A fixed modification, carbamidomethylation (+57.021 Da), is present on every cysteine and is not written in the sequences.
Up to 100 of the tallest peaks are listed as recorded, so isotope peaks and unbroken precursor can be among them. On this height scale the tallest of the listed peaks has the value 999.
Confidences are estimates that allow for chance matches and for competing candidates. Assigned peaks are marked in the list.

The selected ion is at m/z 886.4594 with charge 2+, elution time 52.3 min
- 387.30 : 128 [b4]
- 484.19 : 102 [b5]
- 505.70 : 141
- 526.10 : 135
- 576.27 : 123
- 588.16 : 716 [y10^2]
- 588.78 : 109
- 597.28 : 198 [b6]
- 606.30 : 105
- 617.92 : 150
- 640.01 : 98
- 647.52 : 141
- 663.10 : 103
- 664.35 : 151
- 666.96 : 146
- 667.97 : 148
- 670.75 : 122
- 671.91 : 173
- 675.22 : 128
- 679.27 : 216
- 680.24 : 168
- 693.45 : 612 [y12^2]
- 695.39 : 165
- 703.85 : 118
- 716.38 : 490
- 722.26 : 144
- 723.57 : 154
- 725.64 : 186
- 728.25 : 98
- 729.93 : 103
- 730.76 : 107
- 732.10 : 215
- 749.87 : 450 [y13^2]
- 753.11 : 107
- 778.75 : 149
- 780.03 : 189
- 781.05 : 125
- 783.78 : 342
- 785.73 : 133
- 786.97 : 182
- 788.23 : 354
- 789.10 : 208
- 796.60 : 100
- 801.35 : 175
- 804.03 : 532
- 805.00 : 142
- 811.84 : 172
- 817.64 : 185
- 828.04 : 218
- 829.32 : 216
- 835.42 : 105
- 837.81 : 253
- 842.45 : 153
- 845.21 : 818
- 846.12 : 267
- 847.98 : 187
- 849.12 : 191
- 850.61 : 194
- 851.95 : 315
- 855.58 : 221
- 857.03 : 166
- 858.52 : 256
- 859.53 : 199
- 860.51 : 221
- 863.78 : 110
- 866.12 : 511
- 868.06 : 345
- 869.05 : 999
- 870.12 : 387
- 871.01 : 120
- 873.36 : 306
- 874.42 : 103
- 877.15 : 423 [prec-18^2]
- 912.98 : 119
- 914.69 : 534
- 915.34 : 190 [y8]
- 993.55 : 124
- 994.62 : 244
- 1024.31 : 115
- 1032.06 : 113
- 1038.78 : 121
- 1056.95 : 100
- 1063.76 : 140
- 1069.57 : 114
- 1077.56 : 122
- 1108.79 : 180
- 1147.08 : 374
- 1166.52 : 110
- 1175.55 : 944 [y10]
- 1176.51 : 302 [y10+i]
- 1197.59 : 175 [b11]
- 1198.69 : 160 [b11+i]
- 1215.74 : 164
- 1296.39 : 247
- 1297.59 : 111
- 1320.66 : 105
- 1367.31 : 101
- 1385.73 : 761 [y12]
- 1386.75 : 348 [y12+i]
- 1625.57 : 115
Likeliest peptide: SGEIPIPYKPDVDVDK, probability 0.99
Monoisotopic mass: 1770.9040 Da; Precursor error: +0.2 ppm; Intensity explained: 24%; Bonds covered: 6 of 15; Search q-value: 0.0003

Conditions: Proteins were digested with trypsin. The spectra were recorded with CID fragmentation. MS2 resolution: low (0.5 m/z tolerance).